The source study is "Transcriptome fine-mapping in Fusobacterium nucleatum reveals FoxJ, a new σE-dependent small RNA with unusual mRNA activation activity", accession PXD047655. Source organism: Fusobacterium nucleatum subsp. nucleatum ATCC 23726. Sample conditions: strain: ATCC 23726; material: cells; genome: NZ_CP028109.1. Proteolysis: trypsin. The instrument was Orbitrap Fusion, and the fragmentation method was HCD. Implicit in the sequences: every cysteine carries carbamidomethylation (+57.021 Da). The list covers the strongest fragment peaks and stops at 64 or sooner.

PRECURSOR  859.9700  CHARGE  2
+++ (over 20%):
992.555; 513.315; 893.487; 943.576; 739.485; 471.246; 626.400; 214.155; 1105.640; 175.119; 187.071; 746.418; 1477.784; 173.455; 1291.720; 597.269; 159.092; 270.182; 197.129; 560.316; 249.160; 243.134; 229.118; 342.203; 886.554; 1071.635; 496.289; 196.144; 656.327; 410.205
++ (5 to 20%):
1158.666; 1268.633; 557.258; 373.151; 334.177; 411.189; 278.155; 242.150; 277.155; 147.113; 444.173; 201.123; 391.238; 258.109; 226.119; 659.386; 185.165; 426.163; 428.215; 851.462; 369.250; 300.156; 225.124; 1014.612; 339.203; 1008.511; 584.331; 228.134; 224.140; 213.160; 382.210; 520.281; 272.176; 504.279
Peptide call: QIGEWIVFSVGGGTIR
P(correct): 0.90
Molecular formula: C79H123N21O22
Precursor error: +6.0 ppm
Cleavages seen: 9 of 15
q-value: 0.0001
Source protein: L-serine ammonia-lyase (sdaA, D5RCJ4)
Location: 97-112
Observed mass: 1717.925 Da
Stretches of unproven order: Q1-I2, G3-E4, G11-I15
Marked peaks:
immonium W 159.092
y1 175.119
a2 214.155
b2-H2O 224.140
b2-NH3 225.124
b2 242.150
internal IGE 300.156
internal VFS 334.177
internal GEW 373.151
b4-H2O 410.205
b4-NH3 411.189
b4 428.215
y6 560.316
b5-NH3 597.269
y7 659.386
y8 746.418
precursor-NH3++ 851.462
y9 893.487
y10 992.555
y11 1105.640
y12 1291.720
y14 1477.784